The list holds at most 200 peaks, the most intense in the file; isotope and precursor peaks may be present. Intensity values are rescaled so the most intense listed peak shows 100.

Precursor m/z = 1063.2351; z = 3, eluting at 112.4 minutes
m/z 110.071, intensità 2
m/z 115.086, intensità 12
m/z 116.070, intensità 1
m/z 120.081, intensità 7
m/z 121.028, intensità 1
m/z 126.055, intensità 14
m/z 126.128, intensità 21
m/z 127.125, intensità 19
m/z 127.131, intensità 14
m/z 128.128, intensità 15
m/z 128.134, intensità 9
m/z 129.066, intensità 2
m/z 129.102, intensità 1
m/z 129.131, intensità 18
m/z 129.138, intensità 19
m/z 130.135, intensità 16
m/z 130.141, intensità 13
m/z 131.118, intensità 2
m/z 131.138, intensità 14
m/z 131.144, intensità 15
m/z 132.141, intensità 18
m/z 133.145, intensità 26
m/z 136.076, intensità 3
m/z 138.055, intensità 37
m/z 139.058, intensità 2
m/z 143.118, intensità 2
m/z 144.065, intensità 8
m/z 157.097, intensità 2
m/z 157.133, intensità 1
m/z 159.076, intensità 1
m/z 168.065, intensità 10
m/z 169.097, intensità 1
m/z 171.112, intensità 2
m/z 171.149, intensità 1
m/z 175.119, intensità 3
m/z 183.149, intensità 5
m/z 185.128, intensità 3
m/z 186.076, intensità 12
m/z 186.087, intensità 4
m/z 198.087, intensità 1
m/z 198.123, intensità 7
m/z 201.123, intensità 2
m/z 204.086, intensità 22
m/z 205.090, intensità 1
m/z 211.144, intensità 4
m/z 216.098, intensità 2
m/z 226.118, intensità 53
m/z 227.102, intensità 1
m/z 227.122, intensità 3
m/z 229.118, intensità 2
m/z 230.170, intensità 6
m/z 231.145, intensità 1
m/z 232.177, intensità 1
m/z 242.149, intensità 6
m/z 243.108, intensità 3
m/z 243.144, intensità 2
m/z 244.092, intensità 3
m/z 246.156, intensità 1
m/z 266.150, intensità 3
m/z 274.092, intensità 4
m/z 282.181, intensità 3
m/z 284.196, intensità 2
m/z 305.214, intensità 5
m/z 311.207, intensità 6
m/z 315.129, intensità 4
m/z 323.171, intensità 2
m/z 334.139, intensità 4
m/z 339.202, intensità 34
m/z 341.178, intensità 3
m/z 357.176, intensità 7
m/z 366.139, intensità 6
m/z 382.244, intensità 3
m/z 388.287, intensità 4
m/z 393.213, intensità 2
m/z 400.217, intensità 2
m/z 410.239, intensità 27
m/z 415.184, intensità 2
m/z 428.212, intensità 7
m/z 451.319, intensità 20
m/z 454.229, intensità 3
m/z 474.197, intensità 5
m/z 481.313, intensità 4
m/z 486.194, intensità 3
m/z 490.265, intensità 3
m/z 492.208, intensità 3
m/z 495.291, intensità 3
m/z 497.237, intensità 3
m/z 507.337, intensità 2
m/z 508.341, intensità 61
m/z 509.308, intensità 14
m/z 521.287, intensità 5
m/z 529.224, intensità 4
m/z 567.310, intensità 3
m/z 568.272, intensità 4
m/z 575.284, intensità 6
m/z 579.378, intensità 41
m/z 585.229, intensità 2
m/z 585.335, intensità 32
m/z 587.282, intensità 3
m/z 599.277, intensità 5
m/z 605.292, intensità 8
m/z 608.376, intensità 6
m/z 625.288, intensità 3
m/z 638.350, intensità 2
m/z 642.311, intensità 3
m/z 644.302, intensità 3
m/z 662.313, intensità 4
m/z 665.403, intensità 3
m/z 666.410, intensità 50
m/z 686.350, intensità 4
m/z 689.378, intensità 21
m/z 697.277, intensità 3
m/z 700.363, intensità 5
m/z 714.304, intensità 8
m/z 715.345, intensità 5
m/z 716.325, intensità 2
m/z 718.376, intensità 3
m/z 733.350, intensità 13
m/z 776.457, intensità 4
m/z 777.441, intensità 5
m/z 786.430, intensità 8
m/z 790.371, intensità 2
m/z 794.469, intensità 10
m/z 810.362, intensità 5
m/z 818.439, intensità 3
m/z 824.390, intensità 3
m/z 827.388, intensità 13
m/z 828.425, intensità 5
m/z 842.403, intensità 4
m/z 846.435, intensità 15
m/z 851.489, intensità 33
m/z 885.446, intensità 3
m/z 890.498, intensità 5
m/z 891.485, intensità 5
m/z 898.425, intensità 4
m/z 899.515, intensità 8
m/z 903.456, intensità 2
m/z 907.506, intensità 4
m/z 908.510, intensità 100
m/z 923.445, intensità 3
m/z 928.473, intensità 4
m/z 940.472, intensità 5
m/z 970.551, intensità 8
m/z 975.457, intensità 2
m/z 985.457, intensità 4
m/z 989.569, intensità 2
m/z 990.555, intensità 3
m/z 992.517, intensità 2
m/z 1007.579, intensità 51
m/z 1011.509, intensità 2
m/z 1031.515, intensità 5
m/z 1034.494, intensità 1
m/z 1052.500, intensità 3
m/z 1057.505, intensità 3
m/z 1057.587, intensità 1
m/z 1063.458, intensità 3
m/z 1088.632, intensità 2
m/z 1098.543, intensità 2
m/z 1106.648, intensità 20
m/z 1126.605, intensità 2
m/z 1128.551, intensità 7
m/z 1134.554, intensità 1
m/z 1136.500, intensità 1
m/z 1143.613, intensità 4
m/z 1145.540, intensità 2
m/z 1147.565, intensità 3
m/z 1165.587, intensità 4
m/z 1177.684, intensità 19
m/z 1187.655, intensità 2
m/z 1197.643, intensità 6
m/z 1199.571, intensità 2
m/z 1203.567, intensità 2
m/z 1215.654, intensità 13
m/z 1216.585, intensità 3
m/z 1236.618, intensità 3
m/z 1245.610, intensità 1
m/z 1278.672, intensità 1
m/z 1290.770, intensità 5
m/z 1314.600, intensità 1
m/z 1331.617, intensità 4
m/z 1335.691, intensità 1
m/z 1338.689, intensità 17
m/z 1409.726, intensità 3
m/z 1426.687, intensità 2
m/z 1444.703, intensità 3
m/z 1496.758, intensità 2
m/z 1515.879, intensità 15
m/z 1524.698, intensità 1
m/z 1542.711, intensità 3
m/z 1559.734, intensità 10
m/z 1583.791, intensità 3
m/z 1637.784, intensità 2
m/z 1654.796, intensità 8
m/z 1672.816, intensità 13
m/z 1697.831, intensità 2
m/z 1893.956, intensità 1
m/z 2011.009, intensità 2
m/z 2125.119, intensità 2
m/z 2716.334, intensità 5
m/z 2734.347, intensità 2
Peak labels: y1 = 451.32 | y2 = 508.34 | y3 = 579.38 | y4 = 666.41 | y5 = 794.47 | y6 = 851.49 | y7 = 908.51 | y8 = 1007.58 | y9 = 1106.65 | y10 = 1177.68 | y11 = 1290.77 | y13 = 1515.88 | b2 = 242.15 | b3 = 357.18 | b4 = 428.21 | b5 = 575.28 | b6 = 662.31 | b7 = 733.35 | b8 = 846.44 | b9 = 903.46 | b10 = 1031.52 | b12 = 1216.59 | b13 = 1331.62 | b14 = 1444.70 | b15 = 1559.73 | b16 = 1672.82 | b19 = 2011.01 | y5-H2O = 776.46 | y5-NH3 = 777.44 | y7-H2O = 890.50 | y7-NH3 = 891.49 | y8-H2O = 989.57 | y8-NH3 = 990.56 | y8-H2O++ = 495.29 | y9-H2O = 1088.63 | b6-H2O = 644.30 | b7-H2O = 715.35 | b7-NH3 = 716.33 | b8-H2O = 828.43 | b9-H2O = 885.45 | b12-NH3 = 1199.57 | b13-NH3 = 1314.60 | b14-H2O = 1426.69 | b15-NH3 = 1542.71 | b16-H2O = 1654.80 | a4 = 400.22 | a8 = 818.44 | internal AG = 129.07 | internal VG-CO = 129.10 | internal IG-CO = 143.12 | internal VG = 157.10 | internal AI-CO = 157.13 | internal SA = 159.08 | internal IG = 171.11 | internal LP-CO = 183.15 | internal AI = 185.13 | internal GQ = 186.09 | internal QS-H2O = 198.09 | internal PQ-CO = 198.12 | internal DL-CO = 201.12 | internal LP = 211.14 | internal QS = 216.10 | internal PQ = 226.12 | internal DL = 229.12 | internal QN = 243.11 | internal QD = 244.09 | internal IAV = 284.20 | internal QDA = 315.13 | internal DAF = 334.14 | internal LPQ = 339.20 | internal PQIA = 410.24 | internal ADLD = 415.18 | internal DLPQ = 454.23 | internal PQIAV = 509.31 | internal PQIAVV = 608.38 | immonium F = 120.08 | whole tag = 305.21 | tag reporter = 126.13 | tag reporter = 127.13 | tag reporter = 127.13 | tag reporter = 128.13 | tag reporter = 128.13 | tag reporter = 129.13 | tag reporter = 129.14 | tag reporter = 130.14 | tag reporter = 130.14 | tag reporter = 131.14 | tag reporter = 131.14 | tag reporter = 132.14 | tag reporter = 133.15 | internal PQ iso1 = 227.12
Call: LQDAFSAIGQNADLDLPQIAVVGGQSAGK[+304.2071], 99%
Mods: a TMTpro tag on K29
Elemental formula: C133[13C]7H228N36[15N]2O46
Calculated monoisotopic mass: 3186.6845 Da
Precursor mass error: -0.3 ppm
Intensity explained: 66%
Cleavages seen: 25 of 28
Protein: Dynamin-1 (Dnm1, P21575)
Residues: 16-44
Order not shown by the fragments: L1-Q2, N11-A12, P17-Q18

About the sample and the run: The sample material stems from Rattus norvegicus. Sample conditions: material: hippocampus; time: young adult (8 weeks old at start); extract: phosphopeptide enrichment; tmt mix: ethanol gavage and water gavage rats; fraction: 10. For digestion, trypsin was used. The mass spectrometer used for acquisition was Q Exactive HF.